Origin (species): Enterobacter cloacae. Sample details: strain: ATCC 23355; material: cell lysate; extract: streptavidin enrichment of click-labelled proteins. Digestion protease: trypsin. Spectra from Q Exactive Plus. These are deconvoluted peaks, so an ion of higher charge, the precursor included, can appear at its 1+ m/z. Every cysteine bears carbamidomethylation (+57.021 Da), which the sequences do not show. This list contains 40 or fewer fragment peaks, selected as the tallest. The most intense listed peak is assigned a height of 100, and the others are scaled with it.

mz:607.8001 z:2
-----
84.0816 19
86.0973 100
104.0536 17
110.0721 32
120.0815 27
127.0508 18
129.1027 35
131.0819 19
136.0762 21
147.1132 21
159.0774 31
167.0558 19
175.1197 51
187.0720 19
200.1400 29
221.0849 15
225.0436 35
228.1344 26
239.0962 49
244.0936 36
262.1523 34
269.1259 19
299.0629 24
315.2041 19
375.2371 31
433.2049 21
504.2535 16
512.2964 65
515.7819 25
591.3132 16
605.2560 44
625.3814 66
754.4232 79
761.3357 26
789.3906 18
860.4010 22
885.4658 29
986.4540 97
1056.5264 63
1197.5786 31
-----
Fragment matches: 86.0973 = imm L/I | 754.4232 = y6 | 625.3814 = y5 | 512.2964 = y4 | 1056.5264 = y9 | 175.1197 = y1 | 262.1523 = y2 | 110.0721 = imm H | 159.0774 = b2 | 375.2371 = y3 | 885.4658 = y7 | 131.0819 = a2 | 104.0536 = imm M
Peptide matches:
#1 GTGNMELHLSR (confidence 99%)
Modifications: none | Monoisotopic mass: 1213.5874 Da | Error: -1.4 ppm | Share of listed intensity explained: 45% | Bonds covered: 8 of 10 | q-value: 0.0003 | From protein: Transcription termination factor Rho (rho, A0A6S5KHF2) | Protein positions: 337-347